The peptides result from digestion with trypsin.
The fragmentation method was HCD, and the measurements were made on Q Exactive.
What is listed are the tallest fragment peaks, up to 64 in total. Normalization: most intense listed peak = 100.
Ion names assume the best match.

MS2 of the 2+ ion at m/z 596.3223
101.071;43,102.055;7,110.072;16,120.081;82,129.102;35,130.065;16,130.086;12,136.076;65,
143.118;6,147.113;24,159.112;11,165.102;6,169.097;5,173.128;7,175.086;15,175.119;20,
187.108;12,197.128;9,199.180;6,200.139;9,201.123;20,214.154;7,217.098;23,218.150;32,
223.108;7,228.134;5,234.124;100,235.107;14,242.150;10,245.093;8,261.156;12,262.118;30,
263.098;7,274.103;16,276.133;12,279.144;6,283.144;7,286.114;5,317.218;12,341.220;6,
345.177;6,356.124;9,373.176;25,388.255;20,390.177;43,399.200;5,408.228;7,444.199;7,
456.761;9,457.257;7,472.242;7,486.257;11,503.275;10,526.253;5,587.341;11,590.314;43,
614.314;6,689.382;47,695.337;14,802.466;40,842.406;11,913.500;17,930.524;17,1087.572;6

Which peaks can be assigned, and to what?
147.113,y1
218.150,y2
317.218,y3
388.255,y4
590.314,y6
689.382,y7
802.466,y8
930.524,y9
262.118,b2
390.177,b3
129.102,y1-18
130.086,y1-17
200.139,y2-18
201.123,y2-17
486.257,y5-17
913.500,y9-17
456.761,y9-18^2
457.257,y9-17^2
245.093,b2-17
234.124,a2
159.112,internal VS-28
169.097,internal VS-18
187.108,internal VS
214.154,internal QL-28
242.150,internal QL
274.103,internal SDA
276.133,internal FQ
341.220,internal QLV
101.071,imm Q
120.081,imm F

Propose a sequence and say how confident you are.
NFQLVSDAVAK
Certainty: 99%

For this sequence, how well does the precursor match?
Calculated m/z 596.3220 implies an error of +0.4 ppm.

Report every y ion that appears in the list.
y1, y2, y3, y4, y6, y7, y8 and y9.

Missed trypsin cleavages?
Count: 0.